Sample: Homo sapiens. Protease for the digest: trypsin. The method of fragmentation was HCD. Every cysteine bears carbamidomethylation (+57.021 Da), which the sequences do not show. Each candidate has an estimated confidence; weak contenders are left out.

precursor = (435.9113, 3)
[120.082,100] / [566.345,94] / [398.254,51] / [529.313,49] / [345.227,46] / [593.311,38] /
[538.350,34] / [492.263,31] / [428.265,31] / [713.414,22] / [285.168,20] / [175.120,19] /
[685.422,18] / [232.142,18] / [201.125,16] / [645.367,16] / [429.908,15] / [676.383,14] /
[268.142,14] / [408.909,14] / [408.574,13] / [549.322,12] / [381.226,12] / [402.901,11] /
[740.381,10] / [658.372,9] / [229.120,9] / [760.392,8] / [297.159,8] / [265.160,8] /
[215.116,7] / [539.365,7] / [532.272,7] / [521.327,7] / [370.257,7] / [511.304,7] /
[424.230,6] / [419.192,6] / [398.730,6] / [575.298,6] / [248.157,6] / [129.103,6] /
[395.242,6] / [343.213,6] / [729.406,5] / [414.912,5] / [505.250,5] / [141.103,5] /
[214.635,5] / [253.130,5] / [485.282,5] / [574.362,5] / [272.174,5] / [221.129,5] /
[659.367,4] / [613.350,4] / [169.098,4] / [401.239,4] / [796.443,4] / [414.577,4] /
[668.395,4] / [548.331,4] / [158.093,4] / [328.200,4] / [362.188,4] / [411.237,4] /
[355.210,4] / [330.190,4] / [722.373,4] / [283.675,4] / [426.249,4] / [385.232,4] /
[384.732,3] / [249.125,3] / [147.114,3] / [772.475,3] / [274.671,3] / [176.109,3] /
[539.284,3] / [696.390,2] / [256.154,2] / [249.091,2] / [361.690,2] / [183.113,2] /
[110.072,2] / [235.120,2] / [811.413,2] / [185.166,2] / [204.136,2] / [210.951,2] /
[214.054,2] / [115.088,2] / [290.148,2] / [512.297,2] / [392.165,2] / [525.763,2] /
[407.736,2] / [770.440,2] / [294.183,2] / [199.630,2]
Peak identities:
175.120	y1 +R
232.142	y2 +G
345.227	y3 +L
492.263	y4 +M[Oxidation]
593.311	y5 +T
297.159	y5 2+
740.381	y6 +F
811.413	y7 +A
285.168	b2 +QR
398.254	b3 +L
199.630	b3 2+
248.157	b4 2+ +P
566.345	b5 +A
283.675	b5 2+
713.414	b6 +F
407.736	b7 2+ +T
158.093	y1-NH3
215.116	y2-NH3
328.200	y3-NH3
428.265	y4-CH4SO
529.313	y5-CH4SO
575.298	y5-H2O
265.160	y5-CH4SO 2+
676.383	y6-CH4SO
722.373	y6-H2O
361.690	y6-H2O 2+
268.142	b2-NH3
381.226	b3-NH3
548.331	b5-H2O
549.322	b5-NH3
274.671	b5-H2O 2+
696.390	b6-NH3
398.730	b7-H2O 2+
370.257	a3
538.350	a5
685.422	a6
414.577	precursor-CH4SO 3+
429.908	precursor-H2O 3+
141.103	int(PA-CO)
169.098	int(PA)
221.129	int(FT-CO)
249.091	int(TM[Oxidation])
249.125	int(FT)
120.082	imm. F
414.912	precursor-CH4SO 3+ isotope
Best match: QRLPAFTM[Oxidation]LGR (almost certain)
Molecular formula: C57H96N18O15S | Theoretical neutral mass: 1304.7023 Da | Precursor error: +7.5 ppm | Matched intensity: 73% | Bonds covered: 9 of 10 | Protein match: Protein CIMAP1D (CIMAP1D, Q3SX64) | Location: 217-227